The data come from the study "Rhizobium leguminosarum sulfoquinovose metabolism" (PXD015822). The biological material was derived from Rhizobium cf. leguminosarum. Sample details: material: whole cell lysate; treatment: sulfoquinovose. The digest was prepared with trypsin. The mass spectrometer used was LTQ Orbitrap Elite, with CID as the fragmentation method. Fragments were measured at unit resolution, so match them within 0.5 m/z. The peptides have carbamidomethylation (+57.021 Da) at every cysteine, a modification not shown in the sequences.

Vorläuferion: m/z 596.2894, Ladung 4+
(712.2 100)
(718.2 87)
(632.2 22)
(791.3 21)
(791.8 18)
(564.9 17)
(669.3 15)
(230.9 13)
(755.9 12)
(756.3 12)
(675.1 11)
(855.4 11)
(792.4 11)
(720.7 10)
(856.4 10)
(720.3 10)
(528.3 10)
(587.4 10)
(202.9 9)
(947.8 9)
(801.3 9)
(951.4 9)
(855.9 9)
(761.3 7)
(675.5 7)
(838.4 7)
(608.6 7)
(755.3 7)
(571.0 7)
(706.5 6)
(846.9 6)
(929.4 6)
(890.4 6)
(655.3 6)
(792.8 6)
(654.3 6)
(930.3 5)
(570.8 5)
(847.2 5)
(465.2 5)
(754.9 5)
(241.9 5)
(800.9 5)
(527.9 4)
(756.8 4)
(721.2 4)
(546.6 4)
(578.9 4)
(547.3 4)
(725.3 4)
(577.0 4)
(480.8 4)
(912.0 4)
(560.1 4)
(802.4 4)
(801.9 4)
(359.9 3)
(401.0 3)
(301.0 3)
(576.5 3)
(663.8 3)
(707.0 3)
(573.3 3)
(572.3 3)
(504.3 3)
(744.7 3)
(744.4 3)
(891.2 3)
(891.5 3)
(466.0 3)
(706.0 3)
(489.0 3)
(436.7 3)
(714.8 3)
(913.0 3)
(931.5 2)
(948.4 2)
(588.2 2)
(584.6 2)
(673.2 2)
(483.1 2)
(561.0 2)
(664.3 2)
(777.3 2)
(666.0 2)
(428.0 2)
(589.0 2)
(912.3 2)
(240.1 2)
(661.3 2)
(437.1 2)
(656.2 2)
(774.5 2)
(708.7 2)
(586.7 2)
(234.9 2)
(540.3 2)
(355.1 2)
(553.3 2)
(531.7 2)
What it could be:
1. TEEEALQAAIQHYLSHEGPMK, near certain, 99%
Molecular formula: C103H160N28O35S; Bond coverage: 6 of 20; Residues the ladder does not order: T1-E2, A5-Q7, I10-K21
Peaks accounted for:
y19-H2O³⁺ or y12-NH3²⁺: 712.2
y19³⁺: 718.2
y17³⁺: 632.2
y14²⁺: 791.3
b2: 230.9
y13²⁺: 755.9
y18³⁺: 675.1
y15²⁺ or b8-NH3: 855.4
y12²⁺: 720.7
y17²⁺: 947.8
b7: 801.3